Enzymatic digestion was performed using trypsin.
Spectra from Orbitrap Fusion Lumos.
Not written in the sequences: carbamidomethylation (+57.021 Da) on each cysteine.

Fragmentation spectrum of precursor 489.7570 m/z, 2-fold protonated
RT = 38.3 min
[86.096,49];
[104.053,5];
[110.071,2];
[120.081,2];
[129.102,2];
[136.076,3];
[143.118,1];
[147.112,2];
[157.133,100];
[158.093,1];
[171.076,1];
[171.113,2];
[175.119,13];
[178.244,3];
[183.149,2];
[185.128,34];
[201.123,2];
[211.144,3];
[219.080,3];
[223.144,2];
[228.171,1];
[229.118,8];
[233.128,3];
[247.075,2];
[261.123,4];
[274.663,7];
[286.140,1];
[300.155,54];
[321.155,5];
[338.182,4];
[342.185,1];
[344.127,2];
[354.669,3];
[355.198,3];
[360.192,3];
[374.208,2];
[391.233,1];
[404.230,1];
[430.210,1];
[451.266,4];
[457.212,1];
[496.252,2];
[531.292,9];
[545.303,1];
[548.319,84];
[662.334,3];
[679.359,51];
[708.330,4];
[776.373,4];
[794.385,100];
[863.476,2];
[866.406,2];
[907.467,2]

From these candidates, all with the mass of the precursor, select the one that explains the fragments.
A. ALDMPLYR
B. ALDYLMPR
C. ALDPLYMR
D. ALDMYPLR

A fits best. The matched b and y ions number 10 for A, 6 for B, 6 for C and 8 for D.

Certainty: very high
What each peak is:
86.10	Imm-L/I
104.05	Imm-M
136.08	Imm-Y
157.13	a2
158.09	y1-NH3
175.12	y1
183.15	int(PL-CO)
185.13	b2
201.12	int(LD-CO)
211.14	int(PL)
219.08	int(DM-CO)
229.12	int(LD)
247.08	int(DM)
274.66	y4++
300.16	b3
321.16	y2-NH3
338.18	y2
342.19	int(MPL)
344.13	int(DMP)
374.21	int(PLY)
451.27	y3
457.21	int(LDMP)
531.29	y4-NH3
548.32	y4
662.33	y5-NH3
679.36	y5
776.37	y6-H2O
794.39	y6
907.47	y7